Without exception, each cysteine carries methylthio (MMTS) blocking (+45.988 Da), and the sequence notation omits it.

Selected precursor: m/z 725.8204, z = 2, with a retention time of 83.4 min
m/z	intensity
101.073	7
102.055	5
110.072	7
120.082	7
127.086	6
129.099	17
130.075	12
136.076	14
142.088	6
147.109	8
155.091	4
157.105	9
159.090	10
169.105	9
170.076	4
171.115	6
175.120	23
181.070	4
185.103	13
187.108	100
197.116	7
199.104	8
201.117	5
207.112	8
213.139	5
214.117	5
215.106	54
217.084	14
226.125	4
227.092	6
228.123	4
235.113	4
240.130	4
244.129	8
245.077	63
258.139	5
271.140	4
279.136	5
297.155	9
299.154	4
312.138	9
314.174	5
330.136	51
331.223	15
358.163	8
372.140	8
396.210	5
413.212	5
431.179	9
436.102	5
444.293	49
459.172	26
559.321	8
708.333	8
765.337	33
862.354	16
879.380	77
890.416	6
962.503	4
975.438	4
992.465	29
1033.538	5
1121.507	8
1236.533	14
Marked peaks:
- y1, 175.120
- y4, 444.293
- y5, 559.321
- y7, 765.337
- y8, 879.380
- y9, 992.465
- y10, 1121.507
- y11, 1236.533
- b4, 459.172
- y8-NH3, 862.354
- y9-NH3, 975.438
- a2, 187.108
- a4, 431.179
- int DE-CO, 217.084
- int DE, 245.077
- int DEI, 358.163
- imm. E, 102.055
ID: DVDEINGCDIGVR, 0.99
Modifications: only the fixed ones | Chemical formula: C57H95N17O23S2 | Precursor error: +2.4 ppm | Matched intensity: 54% | Backbone bonds with an ion: 8 of 12 | Precursor neutral mass: 1449.626 Da

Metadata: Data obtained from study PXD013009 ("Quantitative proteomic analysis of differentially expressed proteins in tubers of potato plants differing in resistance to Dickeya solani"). Sample: Solanum tuberosum. Sample conditions: material: tuber tissue. The digesting enzyme was trypsin. Measured on Q Exactive.